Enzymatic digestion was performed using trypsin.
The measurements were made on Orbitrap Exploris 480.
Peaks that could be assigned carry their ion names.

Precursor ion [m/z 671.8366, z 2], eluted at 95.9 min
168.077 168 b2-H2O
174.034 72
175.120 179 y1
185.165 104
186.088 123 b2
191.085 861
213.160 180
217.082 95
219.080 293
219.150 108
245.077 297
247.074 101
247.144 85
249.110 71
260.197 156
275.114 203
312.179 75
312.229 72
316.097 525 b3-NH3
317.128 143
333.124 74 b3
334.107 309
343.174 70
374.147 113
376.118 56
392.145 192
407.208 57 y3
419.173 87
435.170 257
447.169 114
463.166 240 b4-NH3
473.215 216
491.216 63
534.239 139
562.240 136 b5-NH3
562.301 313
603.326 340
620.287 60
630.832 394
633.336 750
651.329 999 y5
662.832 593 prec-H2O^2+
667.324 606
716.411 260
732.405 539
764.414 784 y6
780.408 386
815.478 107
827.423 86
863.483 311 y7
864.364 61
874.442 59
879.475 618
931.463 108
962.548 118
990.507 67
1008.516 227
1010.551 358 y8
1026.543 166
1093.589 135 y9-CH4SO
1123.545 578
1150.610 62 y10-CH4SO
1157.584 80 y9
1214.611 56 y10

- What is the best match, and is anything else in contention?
  #1 QGM(+15.99)FVLPFMTR (0.99)

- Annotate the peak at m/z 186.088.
  The m/z 186.088 peak is b2, meaning the first 2 residues (QG), charge 1+.

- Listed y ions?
  y1, y3, y5, y6, y7, y8, y9 and y10.

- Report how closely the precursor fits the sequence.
  The calculated m/z is 671.8360, so the error is +1.0 ppm.